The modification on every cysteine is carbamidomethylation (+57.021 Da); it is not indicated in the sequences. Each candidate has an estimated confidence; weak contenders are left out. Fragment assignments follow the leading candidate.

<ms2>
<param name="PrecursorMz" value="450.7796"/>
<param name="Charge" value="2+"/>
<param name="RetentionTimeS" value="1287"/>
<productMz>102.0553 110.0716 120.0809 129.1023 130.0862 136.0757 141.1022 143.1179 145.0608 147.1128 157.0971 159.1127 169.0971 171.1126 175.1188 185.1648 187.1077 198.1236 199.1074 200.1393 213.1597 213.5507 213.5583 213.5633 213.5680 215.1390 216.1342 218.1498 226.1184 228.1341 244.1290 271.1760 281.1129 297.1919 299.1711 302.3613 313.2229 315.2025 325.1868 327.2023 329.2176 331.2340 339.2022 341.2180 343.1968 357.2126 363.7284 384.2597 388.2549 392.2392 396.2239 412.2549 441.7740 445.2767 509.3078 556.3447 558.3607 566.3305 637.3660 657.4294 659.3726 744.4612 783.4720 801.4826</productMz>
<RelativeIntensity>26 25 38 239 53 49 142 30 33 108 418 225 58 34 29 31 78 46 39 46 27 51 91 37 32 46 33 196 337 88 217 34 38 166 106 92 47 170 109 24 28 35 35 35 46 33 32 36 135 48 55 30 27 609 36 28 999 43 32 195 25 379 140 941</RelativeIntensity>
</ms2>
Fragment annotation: 147.11 -> y1; 218.15 -> y2; 331.23 -> y3; 388.25 -> y4; 445.28 -> y5; 558.36 -> y6; 657.43 -> y7; 329.22 -> y7++; 744.46 -> y8; 801.48 -> y9; 157.10 -> b2; 244.13 -> b3; 343.20 -> b4; 130.09 -> y1-NH3; 200.14 -> y2-H2O; 313.22 -> y3-H2O; 363.73 -> y8-H2O++; 783.47 -> y9-H2O; 392.24 -> y9-H2O++; 226.12 -> b3-H2O; 325.19 -> b4-H2O; 129.10 -> a2; 216.13 -> a3; 315.20 -> a4; 441.77 -> precursor-H2O++; 143.12 -> IG-CO internal; 145.06 -> GS internal; 159.11 -> SV-CO internal; 169.10 -> SV-H2O internal; 171.11 -> IG internal; 185.16 -> VI-CO internal; 187.11 -> SV internal; 213.16 -> VI internal; 228.13 -> IGG internal; 299.17 -> GGLA internal; 327.20 -> VIGG internal; 341.22 -> IGGL internal; 357.21 -> GSVI internal
First choice: VGSVIGGLAK (99%)
Mods: none
Elemental formula: C40H73N11O12
Calculated monoisotopic mass: 899.5440 Da
Precursor error: +0.7 ppm
Explained intensity: 83%
Observed mass: 899.545 Da
Order taken from the database: none

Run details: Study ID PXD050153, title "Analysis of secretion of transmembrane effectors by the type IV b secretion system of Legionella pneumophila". The sample was taken from Legionella pneumophila. Digestion: trypsin. Peptides were fragmented with HCD and the spectra were recorded on Q Exactive.